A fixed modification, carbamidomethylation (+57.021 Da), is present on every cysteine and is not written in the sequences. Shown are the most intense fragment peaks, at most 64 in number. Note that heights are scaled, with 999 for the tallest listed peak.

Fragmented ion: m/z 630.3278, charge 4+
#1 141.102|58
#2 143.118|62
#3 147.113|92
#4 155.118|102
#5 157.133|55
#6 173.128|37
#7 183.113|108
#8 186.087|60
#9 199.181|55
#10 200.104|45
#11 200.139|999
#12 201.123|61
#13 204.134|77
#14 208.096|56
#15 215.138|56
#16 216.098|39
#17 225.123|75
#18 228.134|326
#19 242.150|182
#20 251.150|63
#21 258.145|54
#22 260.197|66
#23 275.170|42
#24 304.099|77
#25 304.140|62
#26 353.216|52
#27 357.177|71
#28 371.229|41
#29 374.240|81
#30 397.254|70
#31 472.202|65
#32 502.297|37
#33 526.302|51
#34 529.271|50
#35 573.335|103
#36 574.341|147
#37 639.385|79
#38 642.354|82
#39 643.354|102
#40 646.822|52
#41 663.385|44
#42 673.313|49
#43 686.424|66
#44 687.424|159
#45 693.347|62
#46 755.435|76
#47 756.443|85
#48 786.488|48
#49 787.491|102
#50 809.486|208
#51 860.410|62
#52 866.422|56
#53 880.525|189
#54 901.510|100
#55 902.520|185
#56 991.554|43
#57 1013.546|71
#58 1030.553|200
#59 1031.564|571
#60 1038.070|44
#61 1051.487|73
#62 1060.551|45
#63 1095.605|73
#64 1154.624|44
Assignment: LQGEMAHIQVGQMSQAGLLEHLK - high
PTMs: none
Molecular formula: C108H180N32O33S2
Cleavages seen: 10 of 22
Protein: Golgin A3 (GOLGA3, A0AAA9SFD3)
Position in protein: 581-603
Taxon: Bos taurus
Labelled peaks: 147.113 = y1, 225.123 = b2-NH3, 242.150 = b2, 260.197 = y2, 397.254 = y3, 526.302 = y4, 639.385 = y5, 646.822 = b12²⁺, 809.486 = y7, 880.525 = y8, 991.554 = y9-NH3, 1095.605 = y10
Probably mixed in: NIEDVIAQGIGK, charge 2, m/z 628.85; its peaks: 204.134 = y2, 228.134 = b2, 357.177 = b3, 374.240 = y4, 472.202 = b4, 502.297 = y5, 573.335 = y6

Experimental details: Organism: Bos taurus. Recorded for this sample: material: anterior pituitary; treatment: high plane of nutrition; time: 21 weeks of age. Proteins were subjected to digestion with trypsin. Fragmentation by HCD; spectra measured on Q Exactive HF.